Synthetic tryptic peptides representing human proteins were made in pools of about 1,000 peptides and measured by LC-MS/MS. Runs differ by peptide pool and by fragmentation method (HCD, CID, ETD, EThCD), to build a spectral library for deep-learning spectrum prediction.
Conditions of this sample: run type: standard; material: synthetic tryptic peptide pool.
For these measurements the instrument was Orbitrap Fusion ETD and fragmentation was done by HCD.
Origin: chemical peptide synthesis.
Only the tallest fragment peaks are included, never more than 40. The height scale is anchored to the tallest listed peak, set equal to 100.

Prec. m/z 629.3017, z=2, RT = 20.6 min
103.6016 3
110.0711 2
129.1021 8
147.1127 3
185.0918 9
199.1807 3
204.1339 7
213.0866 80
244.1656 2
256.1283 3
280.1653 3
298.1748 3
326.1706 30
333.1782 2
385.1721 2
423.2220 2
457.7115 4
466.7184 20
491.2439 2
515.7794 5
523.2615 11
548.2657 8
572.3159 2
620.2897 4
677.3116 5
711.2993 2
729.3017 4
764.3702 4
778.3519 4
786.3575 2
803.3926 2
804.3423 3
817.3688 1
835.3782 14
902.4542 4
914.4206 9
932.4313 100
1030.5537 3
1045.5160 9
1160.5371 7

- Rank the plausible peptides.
  1. PDLPGTEGGTEGK (prob. 99%)

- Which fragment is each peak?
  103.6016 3 unassigned
110.0711 2 unassigned
129.1021 8 y1-H2O
147.1127 3 y1
185.0918 9 a2
199.1807 3 unassigned
204.1339 7 y2
213.0866 80 b2
244.1656 2 unassigned
256.1283 3 internal PGT
280.1653 3 unassigned
298.1748 3 a3
326.1706 30 b3
333.1782 2 y3
385.1721 2 internal PGTE
423.2220 2 b4
457.7115 4 y10-H2O++
466.7184 20 y10++
491.2439 2 y5
515.7794 5 unassigned
523.2615 11 y11++
548.2657 8 y6
572.3159 2 unassigned
620.2897 4 parent-H2O++
677.3116 5 y7
711.2993 2 unassigned
729.3017 4 unassigned
764.3702 4 unassigned
778.3519 4 y8
786.3575 2 unassigned
803.3926 2 unassigned
804.3423 3 unassigned
817.3688 1 y9-H2O
835.3782 14 y9
902.4542 4 unassigned
914.4206 9 y10-H2O
932.4313 100 y10
1030.5537 3 unassigned
1045.5160 9 y11
1160.5371 7 y12

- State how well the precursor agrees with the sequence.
  +0.3 ppm, based on a calculated m/z of 629.3015.

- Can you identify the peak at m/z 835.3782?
  The m/z 835.3782 peak is y9, meaning the last 9 residues (GTEGGTEGK), charge 1+.

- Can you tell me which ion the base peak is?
  That peak, m/z 932.4313, is y10: the last 10 residues (PGTEGGTEGK), charge 1+.